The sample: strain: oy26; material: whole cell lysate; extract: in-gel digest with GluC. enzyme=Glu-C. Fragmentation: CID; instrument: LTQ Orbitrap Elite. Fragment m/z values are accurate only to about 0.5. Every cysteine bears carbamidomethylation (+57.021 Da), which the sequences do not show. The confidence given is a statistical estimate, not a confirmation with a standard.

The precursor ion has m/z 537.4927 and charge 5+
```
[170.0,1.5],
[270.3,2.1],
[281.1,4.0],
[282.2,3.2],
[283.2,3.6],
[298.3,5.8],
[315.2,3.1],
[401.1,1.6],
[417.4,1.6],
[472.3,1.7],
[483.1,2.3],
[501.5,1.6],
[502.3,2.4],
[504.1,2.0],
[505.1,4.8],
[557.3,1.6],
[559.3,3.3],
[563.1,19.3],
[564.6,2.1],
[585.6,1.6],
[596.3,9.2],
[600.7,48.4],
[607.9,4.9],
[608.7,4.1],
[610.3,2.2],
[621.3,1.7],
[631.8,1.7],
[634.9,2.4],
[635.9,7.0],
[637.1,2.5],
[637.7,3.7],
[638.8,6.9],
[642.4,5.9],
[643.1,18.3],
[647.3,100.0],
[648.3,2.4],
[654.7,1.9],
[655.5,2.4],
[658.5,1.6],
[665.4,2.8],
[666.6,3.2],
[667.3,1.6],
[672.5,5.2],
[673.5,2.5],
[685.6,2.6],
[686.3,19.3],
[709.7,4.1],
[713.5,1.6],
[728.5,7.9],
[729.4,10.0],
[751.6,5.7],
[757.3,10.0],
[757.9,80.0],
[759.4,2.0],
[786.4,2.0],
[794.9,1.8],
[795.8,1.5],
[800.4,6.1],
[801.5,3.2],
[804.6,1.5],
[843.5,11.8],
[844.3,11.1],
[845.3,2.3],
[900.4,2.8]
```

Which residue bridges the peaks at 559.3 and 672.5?
Peak-to-peak difference 113.2; matches leucine or isoleucine (L/I), residue mass 113.1.

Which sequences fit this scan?
VWKSGAGAQLPMKDTQGQKIVRVGE
Estimated confidence: confident, 99%

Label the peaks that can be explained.
559.3 is y5, 563.1 is y15+++, 600.7 is y16+++, 643.1 is y17+++, 672.5 is y6, 673.5 is y6 M+1, 686.3 is b7, 729.4 is y13++, 757.3 is b8, 843.5 is y15++

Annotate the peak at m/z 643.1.
You are looking at y17+++ at m/z 643.1, which corresponds to the last 17 residues (QLPMKDTQGQKIVRVGE), charge 3+.

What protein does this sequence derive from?
Probable acyl-CoA desaturase (SPCC1281.06c, O94523), residues 440 to 464.

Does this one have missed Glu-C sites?
None.

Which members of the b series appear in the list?
b7 and b8.